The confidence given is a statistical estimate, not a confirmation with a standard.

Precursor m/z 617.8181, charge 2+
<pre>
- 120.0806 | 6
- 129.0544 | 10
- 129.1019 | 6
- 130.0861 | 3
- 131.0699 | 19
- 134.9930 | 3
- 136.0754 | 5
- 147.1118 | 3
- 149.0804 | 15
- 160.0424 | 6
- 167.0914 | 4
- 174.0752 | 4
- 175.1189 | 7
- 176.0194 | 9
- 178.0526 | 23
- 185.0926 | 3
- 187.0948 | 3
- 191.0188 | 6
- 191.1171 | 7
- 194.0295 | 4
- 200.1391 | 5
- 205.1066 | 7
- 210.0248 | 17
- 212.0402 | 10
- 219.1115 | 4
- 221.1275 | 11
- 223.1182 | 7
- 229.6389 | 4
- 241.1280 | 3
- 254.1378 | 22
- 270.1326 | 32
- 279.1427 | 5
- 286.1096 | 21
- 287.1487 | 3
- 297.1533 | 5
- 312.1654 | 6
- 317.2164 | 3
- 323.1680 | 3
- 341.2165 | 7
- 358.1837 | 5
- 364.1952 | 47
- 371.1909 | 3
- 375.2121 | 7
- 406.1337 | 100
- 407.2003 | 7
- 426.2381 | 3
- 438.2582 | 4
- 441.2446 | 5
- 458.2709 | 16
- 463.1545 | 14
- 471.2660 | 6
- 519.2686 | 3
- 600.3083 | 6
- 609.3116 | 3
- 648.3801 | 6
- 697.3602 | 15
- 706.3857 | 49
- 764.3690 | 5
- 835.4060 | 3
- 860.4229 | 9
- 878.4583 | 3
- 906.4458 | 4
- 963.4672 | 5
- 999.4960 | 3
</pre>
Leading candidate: AFRYPEAAGPR, probability 99%
PTMs: none
Chemical formula: C56H83N17O15
Intensity explained: 16%
Bond coverage: 9 of 10
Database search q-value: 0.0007
Observed mass: 1233.622 Da
Residues whose order the peaks leave open: A1-F2
Ions assigned: 697.3602 -> y7+; 860.4229 -> y8+; 191.1171 -> a2+; 175.1189 -> y1+; 375.2121 -> b3+; 471.2660 -> y5+; 600.3083 -> y6+; 312.1654 -> y3-NH3+; 120.0806 -> imm. F; 764.3690 -> b6+; 963.4672 -> b9+; 358.1837 -> b3-NH3+; 136.0754 -> imm. Y; 906.4458 -> b8+; 219.1115 -> b2+; 999.4960 -> y9-NH3+; 835.4060 -> b7+

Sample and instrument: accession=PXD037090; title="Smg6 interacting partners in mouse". The sample derives from Mus musculus. The sample: material: testis lysate; treatment: immunoprecipitation with anti-SMG6. Enzymatic digestion was performed using trypsin. The fragmentation method was HCD, and the measurements were made on LTQ Orbitrap Elite.